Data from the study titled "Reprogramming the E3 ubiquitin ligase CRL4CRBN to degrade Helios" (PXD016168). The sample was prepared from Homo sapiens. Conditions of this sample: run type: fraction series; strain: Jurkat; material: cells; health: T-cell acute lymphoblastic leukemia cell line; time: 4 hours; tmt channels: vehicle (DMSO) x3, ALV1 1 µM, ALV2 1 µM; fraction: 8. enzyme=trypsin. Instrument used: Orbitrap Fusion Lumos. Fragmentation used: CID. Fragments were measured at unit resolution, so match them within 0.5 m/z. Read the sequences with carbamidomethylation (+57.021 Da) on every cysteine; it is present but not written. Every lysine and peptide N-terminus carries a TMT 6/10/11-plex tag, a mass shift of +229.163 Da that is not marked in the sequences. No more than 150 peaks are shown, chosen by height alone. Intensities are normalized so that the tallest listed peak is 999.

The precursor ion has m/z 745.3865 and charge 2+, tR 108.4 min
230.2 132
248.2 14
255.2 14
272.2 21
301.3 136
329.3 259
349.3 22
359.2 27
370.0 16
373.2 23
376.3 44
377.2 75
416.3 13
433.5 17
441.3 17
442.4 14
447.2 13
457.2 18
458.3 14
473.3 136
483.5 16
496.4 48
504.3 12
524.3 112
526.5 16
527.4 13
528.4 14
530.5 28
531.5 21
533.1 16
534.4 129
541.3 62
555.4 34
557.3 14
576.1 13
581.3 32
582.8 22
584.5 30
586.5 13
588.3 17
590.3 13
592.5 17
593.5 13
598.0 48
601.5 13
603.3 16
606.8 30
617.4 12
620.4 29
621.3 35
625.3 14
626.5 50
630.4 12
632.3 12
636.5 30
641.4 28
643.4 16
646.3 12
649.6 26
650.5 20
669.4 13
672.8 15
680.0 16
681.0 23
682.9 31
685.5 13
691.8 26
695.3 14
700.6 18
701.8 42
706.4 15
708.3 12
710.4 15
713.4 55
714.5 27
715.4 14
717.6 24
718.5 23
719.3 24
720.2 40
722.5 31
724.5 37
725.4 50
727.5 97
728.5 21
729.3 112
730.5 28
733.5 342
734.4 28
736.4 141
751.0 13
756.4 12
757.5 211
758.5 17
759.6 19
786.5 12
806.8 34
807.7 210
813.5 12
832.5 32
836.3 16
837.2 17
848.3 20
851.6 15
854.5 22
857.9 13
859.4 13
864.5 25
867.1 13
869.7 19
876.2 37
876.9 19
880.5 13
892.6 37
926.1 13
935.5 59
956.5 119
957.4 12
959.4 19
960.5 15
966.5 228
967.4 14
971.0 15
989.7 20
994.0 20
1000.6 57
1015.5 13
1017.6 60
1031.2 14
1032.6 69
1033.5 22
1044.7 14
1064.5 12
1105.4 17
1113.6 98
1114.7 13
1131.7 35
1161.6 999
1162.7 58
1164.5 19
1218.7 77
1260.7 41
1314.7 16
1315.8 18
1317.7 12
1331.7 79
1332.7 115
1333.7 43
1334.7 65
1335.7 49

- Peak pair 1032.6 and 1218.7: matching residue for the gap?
  gap=186.1; residue=tryptophan (W); residue mass=186.1

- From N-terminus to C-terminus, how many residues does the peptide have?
  The peptide is 10 residues long.

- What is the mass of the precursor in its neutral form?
  Taking the proton mass 1.00728 off the m/z and then multiplying by 2 gives 1488.758 Da.

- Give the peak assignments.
  y(9) 1161.6; y(5) 733.5; b(1) 329.3; b(5) 757.5; prec-H2O++ 736.4; a(1) 301.3; b(8) 1218.7; b(7) 1032.6; y(7) 935.5; y(9) 13C 1162.7; b(3) 555.4; y(9)++ 581.3; y(5) 13C 734.4; b(7) 13C 1033.5; y(2) 272.2; b(5) 13C 758.5

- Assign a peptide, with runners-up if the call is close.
  VPESDFQWPR, confident, 99%

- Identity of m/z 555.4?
  Ion b(3) is the peak at m/z 555.4: the first 3 residues (VPE), charge 1+.

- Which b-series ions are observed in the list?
  b1, b3, b5, b7 and b8.

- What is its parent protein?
  Phosphorylase b kinase regulatory subunit alpha, liver isoform (PHKA2, P46019), residues 743 to 752.

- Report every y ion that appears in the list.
  y2, y5, y7 and y9.